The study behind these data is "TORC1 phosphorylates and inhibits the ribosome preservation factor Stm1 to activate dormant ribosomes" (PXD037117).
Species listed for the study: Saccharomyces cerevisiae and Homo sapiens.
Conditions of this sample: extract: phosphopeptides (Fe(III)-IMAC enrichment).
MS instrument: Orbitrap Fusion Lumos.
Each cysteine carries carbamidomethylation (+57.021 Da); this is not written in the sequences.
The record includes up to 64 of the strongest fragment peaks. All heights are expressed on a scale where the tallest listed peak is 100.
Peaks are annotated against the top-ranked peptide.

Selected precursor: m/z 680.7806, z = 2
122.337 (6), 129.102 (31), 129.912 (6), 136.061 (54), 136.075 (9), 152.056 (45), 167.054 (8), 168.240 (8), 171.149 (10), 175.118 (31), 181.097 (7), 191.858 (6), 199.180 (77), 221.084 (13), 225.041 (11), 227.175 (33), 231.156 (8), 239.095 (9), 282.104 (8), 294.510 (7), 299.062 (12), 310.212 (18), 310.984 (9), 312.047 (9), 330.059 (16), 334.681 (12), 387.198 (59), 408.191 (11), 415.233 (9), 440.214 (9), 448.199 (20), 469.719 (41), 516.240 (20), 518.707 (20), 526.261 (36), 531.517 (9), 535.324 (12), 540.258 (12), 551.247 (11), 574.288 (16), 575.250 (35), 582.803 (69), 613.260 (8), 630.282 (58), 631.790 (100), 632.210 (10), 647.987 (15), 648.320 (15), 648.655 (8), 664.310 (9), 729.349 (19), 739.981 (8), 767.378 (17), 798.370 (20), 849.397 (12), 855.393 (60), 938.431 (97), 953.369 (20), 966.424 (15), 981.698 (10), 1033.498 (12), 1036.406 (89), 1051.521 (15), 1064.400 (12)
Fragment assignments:
175.118,y1 +R
387.198,y3 +PD
516.240,y4 +E
630.282,y5 +N
729.349,y6 +V
953.369,y8 +GS[Phospho]
227.175,b2 +IL
408.191,b3 +T[Phospho]
632.210,b5 +GS[Phospho]
613.260,y5-NH3
798.370,y7-H3PO4
855.393,y8-H3PO4
1036.406,y9-H3PO4
518.707,y9-H3PO4^2
575.250,y10-H3PO4^2
310.212,b3-H3PO4
199.180,a2
631.790,precursor-H3PO4^2
440.214,int(VNEP)
Proposed peptides:
* ILT[Phospho]GS[Phospho]VNEPDR | 0.99
Calculated mass: 1359.5473 Da
Mass error: -0.5 ppm
Bonds covered: 7 of 10
Observed mass: 1359.547 Da